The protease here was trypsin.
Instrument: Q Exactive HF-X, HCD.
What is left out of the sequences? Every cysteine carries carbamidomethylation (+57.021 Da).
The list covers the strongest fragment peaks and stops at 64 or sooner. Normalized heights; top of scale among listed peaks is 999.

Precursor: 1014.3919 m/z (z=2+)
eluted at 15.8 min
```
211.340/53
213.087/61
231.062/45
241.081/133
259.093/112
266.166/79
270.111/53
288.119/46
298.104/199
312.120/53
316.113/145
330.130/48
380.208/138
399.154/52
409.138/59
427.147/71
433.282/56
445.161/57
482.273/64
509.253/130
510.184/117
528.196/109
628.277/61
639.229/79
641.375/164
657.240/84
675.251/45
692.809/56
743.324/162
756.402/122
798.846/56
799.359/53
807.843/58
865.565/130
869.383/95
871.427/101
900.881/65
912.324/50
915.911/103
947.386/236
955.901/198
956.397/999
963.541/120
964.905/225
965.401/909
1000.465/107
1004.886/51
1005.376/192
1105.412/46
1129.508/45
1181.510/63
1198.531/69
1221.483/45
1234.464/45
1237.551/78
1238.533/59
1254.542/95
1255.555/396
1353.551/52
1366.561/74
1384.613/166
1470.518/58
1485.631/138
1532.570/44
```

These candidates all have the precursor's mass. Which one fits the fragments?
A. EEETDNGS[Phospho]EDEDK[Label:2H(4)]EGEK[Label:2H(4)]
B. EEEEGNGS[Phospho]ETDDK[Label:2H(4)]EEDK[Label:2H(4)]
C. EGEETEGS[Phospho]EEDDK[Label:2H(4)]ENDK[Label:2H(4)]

It is C, EGEETEGS[Phospho]EEDDK[Label:2H(4)]ENDK[Label:2H(4)].

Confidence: 99%
Assigned peaks:
965.401	precursor-98^2
1255.555	y11-98
298.104	b3-18
1005.376	precursor-18^2
1384.613	y12-98
641.375	y5
743.324	y13-98^2
316.113	b3
380.208	y3
1485.631	y13-98
241.081	internal-EE-18
509.253	y4
756.402	y6
259.093	internal-EE
528.196	b5-18
1000.465	y8
871.427	y7
657.240	b6-18
266.166	y2
427.147	b4-18
1198.531	y10-98
900.881	y16-98^2
628.277	y11-98^2
807.843	y14-98^2
445.161	b4
692.809	y12-98^2
1353.551	y11
288.119	a3
1129.508	y9
231.062	internal-DD
675.251	b6